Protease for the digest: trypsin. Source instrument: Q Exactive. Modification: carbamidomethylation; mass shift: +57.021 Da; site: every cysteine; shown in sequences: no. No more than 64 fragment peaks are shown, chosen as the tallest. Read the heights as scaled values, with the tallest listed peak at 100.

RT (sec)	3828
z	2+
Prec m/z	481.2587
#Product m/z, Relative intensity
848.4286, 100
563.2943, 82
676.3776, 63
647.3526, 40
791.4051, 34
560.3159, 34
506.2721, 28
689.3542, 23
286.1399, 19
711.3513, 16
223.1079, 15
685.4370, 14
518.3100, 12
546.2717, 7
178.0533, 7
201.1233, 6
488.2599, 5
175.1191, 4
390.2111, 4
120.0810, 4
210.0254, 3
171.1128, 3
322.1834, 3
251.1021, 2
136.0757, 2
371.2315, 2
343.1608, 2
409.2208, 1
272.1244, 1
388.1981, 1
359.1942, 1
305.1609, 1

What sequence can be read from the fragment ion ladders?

The neutral mass is 960.503 Da for the 2+ precursor at m/z 481.2587.

y ions: C-terminus first, starting mass water plus a proton (19.018):
y1 175.1191: +156.1013 = R
y3 409.2208: +234.1017 = possibly A + Y, or F + S, or H + P (order not shown)
y4 506.2721: +97.0513 = P
y5 563.2943: +57.0222 = G
y6 676.3776: +113.0833 = L/I
y7 791.4051: +115.0275 = D
y8 848.4286: +57.0235 = G
From the final y ion to the full peptide (MH+): 113.08 = L/I

b series, N-terminal residue first, counted from a proton (1.007):
b2 171.1128: +170.1055 = possibly A + V, or G + L/I (order not shown)
b3 286.1399: +115.0271 = D

So far the sequence reads LGDLGP[234.1017]R, with masses in place of the unread parts. Each L may be isoleucine.

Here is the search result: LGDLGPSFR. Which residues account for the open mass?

234.1017: SF, 234.100 by calculation
Its calculated mass is 960.503 Da, and the precursor gives 960.503.

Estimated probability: 99%
Labelled peaks: 120.0810: Imm-F, 171.1128: b2, 175.1191: y1, 286.1399: b3, 305.1609: y2-NH3, 343.1608: int(GDLG), 409.2208: y3, 488.2599: y4-H2O, 506.2721: y4, 546.2717: y5-NH3, 563.2943: y5, 676.3776: y6, 791.4051: y7, 848.4286: y8